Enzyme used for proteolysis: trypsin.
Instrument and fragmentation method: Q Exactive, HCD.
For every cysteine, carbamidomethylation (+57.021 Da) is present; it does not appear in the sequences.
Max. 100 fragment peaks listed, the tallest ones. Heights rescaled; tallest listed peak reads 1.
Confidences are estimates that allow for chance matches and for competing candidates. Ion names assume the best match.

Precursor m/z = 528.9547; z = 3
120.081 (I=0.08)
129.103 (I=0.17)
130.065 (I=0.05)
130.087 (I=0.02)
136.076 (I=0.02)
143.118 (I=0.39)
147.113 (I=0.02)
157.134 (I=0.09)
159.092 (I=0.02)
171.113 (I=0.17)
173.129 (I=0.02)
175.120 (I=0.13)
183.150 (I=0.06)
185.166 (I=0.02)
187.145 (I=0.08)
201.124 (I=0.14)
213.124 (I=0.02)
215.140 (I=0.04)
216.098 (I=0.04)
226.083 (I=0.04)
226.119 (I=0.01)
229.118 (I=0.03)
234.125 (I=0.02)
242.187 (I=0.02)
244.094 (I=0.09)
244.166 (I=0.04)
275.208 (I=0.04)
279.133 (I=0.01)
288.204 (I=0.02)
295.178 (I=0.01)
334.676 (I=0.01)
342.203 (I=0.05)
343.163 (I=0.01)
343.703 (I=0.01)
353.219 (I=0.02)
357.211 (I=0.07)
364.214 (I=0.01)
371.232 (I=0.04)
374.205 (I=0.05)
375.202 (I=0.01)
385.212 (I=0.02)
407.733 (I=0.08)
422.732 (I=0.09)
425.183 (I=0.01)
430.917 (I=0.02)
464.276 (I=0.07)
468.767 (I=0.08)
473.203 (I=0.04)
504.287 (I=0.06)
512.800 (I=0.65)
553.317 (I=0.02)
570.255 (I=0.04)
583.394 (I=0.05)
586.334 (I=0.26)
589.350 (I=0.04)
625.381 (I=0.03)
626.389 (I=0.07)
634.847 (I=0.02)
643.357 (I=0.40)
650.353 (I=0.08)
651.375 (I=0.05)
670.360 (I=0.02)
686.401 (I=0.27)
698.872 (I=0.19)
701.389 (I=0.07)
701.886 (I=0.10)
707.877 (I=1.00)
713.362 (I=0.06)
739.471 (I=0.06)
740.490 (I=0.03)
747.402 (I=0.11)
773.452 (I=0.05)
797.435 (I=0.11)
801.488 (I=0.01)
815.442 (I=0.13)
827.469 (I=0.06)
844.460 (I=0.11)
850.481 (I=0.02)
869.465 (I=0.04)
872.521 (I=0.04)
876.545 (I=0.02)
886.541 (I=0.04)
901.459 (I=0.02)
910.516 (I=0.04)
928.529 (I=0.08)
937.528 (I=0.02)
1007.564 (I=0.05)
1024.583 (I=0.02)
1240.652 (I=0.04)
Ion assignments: y1 (175.120), y6^2 (364.214), y7^2 (407.733), y8^2 (464.276), y9^2 (512.800), y10^2 (586.334), y11^2 (643.357), y12^2 (707.877), b2 (171.113), y7-17 (797.435), y8-17 (910.516), y9-17 (1007.564), y9-17^2 (504.287), y11-17^2 (634.847), y12-18^2 (698.872), a2 (143.118), int. IS-28 (173.129), int. IS (201.124), int. EN-28 (216.098), int. EN-18 (226.083), int. VE (229.118), int. EN (244.094), int. VEN (343.163), immonium F (120.081)
Likeliest peptide: AVENFPISGRPLER (prob. 99%)
Molecular formula: C70H113N21O21; Theoretical neutral mass: 1583.8420 Da; Error: +0.2 ppm; Matched intensity: 57%; Bonds covered: 8 of 13; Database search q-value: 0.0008